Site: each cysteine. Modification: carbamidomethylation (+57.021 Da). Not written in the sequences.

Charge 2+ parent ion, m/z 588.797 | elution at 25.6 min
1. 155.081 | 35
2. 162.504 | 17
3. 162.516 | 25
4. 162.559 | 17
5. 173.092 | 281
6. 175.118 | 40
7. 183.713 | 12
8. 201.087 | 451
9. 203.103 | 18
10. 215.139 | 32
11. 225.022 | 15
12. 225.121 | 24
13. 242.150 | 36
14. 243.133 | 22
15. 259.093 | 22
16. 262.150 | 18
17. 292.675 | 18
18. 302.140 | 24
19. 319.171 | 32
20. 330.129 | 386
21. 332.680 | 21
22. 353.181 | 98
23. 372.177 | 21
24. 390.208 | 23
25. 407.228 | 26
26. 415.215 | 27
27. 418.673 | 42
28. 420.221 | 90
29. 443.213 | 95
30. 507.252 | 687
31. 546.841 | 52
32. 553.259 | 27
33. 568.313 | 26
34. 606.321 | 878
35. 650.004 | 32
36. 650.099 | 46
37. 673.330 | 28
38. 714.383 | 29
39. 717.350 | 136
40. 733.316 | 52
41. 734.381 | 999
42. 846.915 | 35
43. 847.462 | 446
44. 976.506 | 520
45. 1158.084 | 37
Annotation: y1 +R at 175.118, y2 +S at 262.150, y3 +G at 319.171, y4 +T at 420.221, y5 +S at 507.252, y6 +V at 606.321, y7 +Q at 734.381, y8 +L at 847.462, y9 +E at 976.506, b2 +AE at 201.087, b3 +E at 330.129, b4 +L at 443.213, y7-17 at 717.350, b5-18 at 553.259, a2 at 173.092, a4 at 415.215, EL-28 internal at 215.139, EL-18 internal at 225.121, LQ internal at 242.150, EL internal at 243.133, EE internal at 259.093, EEL internal at 372.177
Possible sequences:
1. AEELQVSTGSR, probability 0.99
Elemental formula: C47H81N15O20
Calculated mass: 1175.5782 Da
Explained intensity: 88%
Bonds covered: 9 of 10
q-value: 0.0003
Source protein: Serine/arginine-rich splicing factor 10 (srsf10a, A0A6P6R095)
Protein positions: 208-218
Measured neutral mass: 1175.579 Da
Residues the ladder does not order: A1-E2

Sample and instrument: This one is from Carassius carassius. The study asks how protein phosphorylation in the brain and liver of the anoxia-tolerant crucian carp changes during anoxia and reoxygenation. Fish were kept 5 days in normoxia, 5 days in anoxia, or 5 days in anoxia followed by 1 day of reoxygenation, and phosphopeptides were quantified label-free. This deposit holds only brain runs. Sample conditions: material: brain; extract: phosphopeptides (TiO2 enrichment). The enzyme used for digestion was trypsin. Instrument: Q Exactive.